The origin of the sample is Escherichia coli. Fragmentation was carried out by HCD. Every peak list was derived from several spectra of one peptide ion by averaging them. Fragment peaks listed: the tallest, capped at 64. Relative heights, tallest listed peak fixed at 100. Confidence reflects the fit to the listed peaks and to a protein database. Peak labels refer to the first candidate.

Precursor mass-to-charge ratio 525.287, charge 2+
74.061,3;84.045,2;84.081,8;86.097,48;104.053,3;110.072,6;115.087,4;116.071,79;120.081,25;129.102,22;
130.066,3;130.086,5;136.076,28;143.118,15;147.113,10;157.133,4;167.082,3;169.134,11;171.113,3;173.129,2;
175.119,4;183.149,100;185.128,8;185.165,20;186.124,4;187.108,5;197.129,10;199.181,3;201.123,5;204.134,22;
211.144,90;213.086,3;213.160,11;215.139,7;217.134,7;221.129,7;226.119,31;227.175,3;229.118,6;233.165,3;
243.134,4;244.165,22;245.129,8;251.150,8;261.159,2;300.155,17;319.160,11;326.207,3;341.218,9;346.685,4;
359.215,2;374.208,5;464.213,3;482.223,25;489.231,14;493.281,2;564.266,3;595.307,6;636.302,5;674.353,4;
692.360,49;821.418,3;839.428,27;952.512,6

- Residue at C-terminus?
  The residue is lysine (K).

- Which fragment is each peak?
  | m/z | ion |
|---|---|
| 147.113 | y(1) +K |
| 204.134 | y(2) +G |
| 319.160 | y(3) +D |
| 482.223 | y(4) +Y |
| 595.307 | y(5) +I |
| 692.360 | y(6) +P |
| 346.685 | y(6)++ |
| 839.428 | y(7) +F |
| 952.512 | y(8) +L |
| 211.144 | b(2) +PL |
| 129.102 | y(1)-H2O |
| 130.086 | y(1)-NH3 |
| 186.124 | y(2)-H2O |
| 187.108 | y(2)-NH3 |
| 464.213 | y(4)-H2O |
| 674.353 | y(6)-H2O |
| 821.418 | y(7)-H2O |
| 183.149 | a(2) |
| 217.134 | int(FP-CO) |
| 233.165 | int(LF-CO) |
| 245.129 | int(FP) |
| 261.159 | int(LF) |
| 374.208 | int(PIY) |
| 489.231 | int(PIYD) |
| 84.081 | imm K-NH3 |
| 86.097 | imm L/I |
| 120.081 | imm F |
| 136.076 | imm Y |

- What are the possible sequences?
  * PLFPIYDGK: very strong, 99%

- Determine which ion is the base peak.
  The peak at m/z 183.149 is the ion a(2), which here means the first 2 residues (PL), charge 1+, minus CO.

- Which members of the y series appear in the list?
  y1, y2, y3, y4, y5, y6, y7 and y8.

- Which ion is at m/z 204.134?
  The ion y(2) accounts for m/z 204.134: the last 2 residues (GK), charge 1+.

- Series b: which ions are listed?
  b2.